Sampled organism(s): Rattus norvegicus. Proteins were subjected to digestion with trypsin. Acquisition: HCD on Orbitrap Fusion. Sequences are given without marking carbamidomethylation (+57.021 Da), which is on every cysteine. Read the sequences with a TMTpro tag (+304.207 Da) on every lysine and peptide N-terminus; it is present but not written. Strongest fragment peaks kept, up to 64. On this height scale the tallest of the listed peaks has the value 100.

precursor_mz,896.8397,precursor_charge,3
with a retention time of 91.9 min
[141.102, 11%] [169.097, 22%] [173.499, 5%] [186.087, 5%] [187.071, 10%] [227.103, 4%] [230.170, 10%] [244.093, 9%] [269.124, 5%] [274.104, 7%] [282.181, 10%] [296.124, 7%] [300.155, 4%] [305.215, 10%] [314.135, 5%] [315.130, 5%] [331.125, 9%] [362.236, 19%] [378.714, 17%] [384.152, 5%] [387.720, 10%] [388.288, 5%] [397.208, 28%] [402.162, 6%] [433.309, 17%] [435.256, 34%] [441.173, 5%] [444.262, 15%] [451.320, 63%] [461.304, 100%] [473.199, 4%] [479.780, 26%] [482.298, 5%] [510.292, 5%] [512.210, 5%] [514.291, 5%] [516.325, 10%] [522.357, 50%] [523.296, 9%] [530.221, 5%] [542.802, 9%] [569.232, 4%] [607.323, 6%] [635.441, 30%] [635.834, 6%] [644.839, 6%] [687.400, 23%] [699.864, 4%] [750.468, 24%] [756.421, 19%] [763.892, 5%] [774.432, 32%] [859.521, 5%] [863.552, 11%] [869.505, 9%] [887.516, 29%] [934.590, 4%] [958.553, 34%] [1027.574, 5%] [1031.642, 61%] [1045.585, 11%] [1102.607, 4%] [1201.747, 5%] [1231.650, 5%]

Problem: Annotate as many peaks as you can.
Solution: 141.102 -> int(PA-CO), 169.097 -> int(PA), 186.087 -> int(GAG), 187.071 -> int(GE), 227.103 -> int(PE), 244.093 -> int(GEG), 274.104 -> int(SGE), 282.181 -> int(LPA), 296.124 -> int(PES-H2O), 300.155 -> int(ALD), 305.215 -> whole tag, 314.135 -> int(PES), 315.130 -> int(GEGA), 331.125 -> int(SGEG), 362.236 -> b1, 397.208 -> int(PALD), 433.309 -> a2, 451.320 -> y1, 461.304 -> b2, 510.292 -> int(PALDL), 516.325 -> y7^2, 522.357 -> y2, 635.441 -> y3, 687.400 -> b4, 750.468 -> y4, 756.421 -> b5-H2O, 774.432 -> b5, 859.521 -> a6, 863.552 -> y5, 869.505 -> b6-H2O, 887.516 -> b6, 934.590 -> y6, 958.553 -> b7, 1027.574 -> b8-H2O, 1031.642 -> y7, 1045.585 -> b8, 1102.607 -> b9, 1201.747 -> y9, 1231.650 -> b10

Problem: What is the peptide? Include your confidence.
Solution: GVPESLASGEGAGAGLPALDLAK
Reliability: 99%

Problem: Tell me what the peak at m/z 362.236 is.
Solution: The peak at m/z 362.236 is the ion b1, which here means the first residue (G), charge 1+.